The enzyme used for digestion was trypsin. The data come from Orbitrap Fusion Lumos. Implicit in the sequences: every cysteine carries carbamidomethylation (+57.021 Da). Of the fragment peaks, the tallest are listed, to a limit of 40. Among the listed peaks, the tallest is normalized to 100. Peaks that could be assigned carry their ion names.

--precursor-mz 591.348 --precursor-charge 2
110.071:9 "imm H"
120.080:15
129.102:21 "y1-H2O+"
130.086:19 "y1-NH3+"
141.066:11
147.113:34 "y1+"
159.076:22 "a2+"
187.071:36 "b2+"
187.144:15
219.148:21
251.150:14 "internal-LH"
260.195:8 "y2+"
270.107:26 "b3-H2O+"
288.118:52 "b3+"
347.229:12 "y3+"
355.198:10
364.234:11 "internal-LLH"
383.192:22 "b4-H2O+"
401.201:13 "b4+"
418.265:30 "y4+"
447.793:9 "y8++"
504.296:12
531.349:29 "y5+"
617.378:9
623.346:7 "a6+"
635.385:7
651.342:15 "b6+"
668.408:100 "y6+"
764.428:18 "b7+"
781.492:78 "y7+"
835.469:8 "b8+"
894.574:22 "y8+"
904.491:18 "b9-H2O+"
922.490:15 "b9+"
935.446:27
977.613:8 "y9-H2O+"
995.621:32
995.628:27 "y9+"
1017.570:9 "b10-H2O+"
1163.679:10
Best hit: GETLLHIASIK
Probability correct: 99%
Competing matches: -
Elemental formula: C53H92N14O16
Calculated monoisotopic mass: 1180.6816 Da
Share of listed intensity explained: 80%
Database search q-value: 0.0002